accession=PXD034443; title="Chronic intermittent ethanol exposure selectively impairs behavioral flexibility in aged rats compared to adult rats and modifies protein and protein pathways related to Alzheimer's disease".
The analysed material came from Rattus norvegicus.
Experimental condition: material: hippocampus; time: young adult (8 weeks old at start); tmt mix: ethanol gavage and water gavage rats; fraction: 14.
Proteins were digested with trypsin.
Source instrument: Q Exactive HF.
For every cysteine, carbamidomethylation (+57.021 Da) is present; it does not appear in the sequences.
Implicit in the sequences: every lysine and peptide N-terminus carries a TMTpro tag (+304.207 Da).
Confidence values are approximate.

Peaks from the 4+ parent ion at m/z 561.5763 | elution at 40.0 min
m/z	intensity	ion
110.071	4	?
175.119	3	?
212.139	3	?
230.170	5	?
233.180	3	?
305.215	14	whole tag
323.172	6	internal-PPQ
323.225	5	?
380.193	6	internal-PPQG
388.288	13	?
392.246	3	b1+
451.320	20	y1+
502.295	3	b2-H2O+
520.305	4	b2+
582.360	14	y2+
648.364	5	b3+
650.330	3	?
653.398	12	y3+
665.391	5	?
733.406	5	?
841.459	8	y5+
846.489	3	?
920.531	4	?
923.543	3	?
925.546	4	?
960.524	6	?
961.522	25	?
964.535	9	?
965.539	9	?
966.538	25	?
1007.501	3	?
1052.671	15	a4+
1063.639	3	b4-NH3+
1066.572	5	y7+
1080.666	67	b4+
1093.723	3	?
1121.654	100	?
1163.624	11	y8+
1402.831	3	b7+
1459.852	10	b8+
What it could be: {"SQQKPPQGMAMK": "99%"}
Error: +0.6 ppm | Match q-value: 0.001 | Protein: Phosphoacetylglucosamine mutase (Pgm3, A6I1U8) | Observed mass: 2242.276 Da